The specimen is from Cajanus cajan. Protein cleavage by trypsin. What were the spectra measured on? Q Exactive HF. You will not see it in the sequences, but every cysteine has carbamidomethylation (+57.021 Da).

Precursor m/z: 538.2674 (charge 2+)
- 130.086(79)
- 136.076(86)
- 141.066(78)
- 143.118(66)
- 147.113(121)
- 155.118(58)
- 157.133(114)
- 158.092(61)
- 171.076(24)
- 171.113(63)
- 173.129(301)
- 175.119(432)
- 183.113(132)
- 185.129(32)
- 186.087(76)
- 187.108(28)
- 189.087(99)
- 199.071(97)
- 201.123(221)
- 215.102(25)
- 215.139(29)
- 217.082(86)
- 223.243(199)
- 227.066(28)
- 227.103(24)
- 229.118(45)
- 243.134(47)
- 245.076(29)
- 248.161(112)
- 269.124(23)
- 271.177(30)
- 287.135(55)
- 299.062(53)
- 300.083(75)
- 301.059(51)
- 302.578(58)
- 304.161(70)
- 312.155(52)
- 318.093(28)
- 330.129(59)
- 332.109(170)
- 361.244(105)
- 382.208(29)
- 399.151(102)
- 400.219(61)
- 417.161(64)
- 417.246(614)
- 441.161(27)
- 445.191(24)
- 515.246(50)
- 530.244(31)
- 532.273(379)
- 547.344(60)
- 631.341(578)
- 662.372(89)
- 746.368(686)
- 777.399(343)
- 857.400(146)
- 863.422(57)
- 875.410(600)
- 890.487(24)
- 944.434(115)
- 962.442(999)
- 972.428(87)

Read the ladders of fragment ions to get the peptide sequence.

Precursor m/z 538.2674, charge 2+, neutral mass 1074.520 Da.

The y-ion series, read from the C-terminus, with a start of 19.018 (water plus a proton):
y1 175.119: +156.101 = R
y2 304.161: +129.042 = E
y3 417.246: +113.085 = L/I
y4 532.273: +115.027 = D
y5 631.341: +99.068 = V
y6 746.368: +115.027 = D
y7 875.410: +129.042 = E
y8 962.442: +87.032 = S
MH+ minus the last y ion: 113.09 = L/I

The b series is read from the N-terminus and starts from a proton (1.007):
b2 201.123: +200.116 = a mass that would fit L/I + S, or T + V
b4 445.191: +244.068 = a mass that would fit D + E

The match is the peptide LSEDVDLER. Its calculated mass is 1074.519 Da. The steps do not tell L from I, so the letters chosen there are not shown by the ladders.

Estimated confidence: almost certain
Peak annotations: y8 at 962.442, y6 at 746.368, y3 at 417.246, y7 at 875.410, y5 at 631.341, y1 at 175.119, y4 at 532.273, a2 at 173.129, b2 at 201.123, internal SED at 332.109, y7-18 at 857.400, b2-18 at 183.113, y8-18 at 944.434, internal SE-28 at 189.087, internal SE-18 at 199.071, internal SE at 217.082, y2 at 304.161, y3-17 at 400.219, y1-17 at 158.092, internal DVD at 330.129, y2-17 at 287.135, b3-18 at 312.155, y4-17 at 515.246, internal LE at 243.134, internal DL at 229.118, internal LE-28 at 215.139, internal ED at 245.076, internal ED-18 at 227.066, internal DV-28 at 187.108, internal DV at 215.102, b4 at 445.191